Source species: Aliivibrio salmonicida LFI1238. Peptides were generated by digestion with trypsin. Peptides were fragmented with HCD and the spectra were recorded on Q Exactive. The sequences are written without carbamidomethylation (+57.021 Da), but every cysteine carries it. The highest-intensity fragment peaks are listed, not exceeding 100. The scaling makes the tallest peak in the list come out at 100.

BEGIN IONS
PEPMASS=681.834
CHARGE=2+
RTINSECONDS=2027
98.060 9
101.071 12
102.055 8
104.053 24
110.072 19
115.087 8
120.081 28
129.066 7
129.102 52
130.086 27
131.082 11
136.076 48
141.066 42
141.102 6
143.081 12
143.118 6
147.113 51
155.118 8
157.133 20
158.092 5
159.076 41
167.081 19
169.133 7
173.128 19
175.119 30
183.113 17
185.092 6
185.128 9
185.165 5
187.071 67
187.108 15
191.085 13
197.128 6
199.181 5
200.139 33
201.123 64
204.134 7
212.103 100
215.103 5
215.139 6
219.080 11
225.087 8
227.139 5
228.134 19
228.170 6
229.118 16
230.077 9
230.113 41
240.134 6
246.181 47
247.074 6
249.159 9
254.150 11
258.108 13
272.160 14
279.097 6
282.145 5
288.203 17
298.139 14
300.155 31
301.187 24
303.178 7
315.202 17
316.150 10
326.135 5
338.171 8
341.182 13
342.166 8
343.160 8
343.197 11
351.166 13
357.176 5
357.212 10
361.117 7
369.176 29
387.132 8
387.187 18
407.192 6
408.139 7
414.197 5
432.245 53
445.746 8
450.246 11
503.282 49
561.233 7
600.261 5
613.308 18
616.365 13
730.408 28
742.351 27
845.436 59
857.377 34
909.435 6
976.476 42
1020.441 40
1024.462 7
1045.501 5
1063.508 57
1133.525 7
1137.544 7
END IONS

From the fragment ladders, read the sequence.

Precursor m/z 681.834, charge 2+, neutral mass 1361.653 Da.

y ladder as read from the C-terminus, with water plus a proton (19.018) as the base:
y1 147.113: +128.095 = K
y2 246.181: +99.068 = V
y 432.245: +186.064 = a gap that fits W, or A + D, or E + G (order open)
y 503.282: +71.037 = A
y 616.365: +113.083 = L/I
y 730.408: +114.043 = N
y 845.436: +115.028 = D
y 976.476: +131.040 = M
y 1063.508: +87.032 = S
Intact peptide (MH+) less the final y ion: 299.15 = a gap that fits L/I + W (order open)

Reading the b ions from the N-terminus, with a proton (1.007) as the start:
b 187.071: +186.064 = a gap that fits W, or A + D, or E + G (order open)
b 300.155: +113.084 = L/I
b 387.187: +87.032 = S

Combined: {186.064}LSMDNLA{186.064}VK. These steps give only the mass of each gap. Each L may be isoleucine.

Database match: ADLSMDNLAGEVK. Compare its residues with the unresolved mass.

AD weighs 186.064, for the gap of 186.064.
GE weighs 186.064, for the gap of 186.064.
Total: 1361.650 Da calculated, 1361.653 Da from the precursor.

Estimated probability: 99%
Peak labels: E immonium at 102.055, M immonium at 104.053, y1-H2O at 129.102, y1-NH3 at 130.086, y1 at 147.113, a2 at 159.076, b2 at 187.071, y2-H2O at 228.170, y2 at 246.181, int AGE at 258.108, a3 at 272.160, b3-H2O at 282.145, int DLS-H2O at 298.139, b3 at 300.155, int DLS at 316.150, int DNL at 343.160, int AGEV at 357.176, y3-H2O at 357.212, int MDN at 361.117, b4-H2O at 369.176, b4 at 387.187, int DNLA at 414.197, y4 at 432.245, y5 at 503.282, y6 at 616.365, y7 at 730.408, y8 at 845.436, y9 at 976.476, y10-H2O at 1045.501, y10 at 1063.508
Likely also present: ASALYDEYFQR (2+), giving y1 at 175.119, b3 at 230.113, y2 at 303.178, b4 at 343.197, y3 at 450.246, y4 at 613.308, y5 at 742.351, y6 at 857.377, y7 at 1020.441, y8 at 1133.525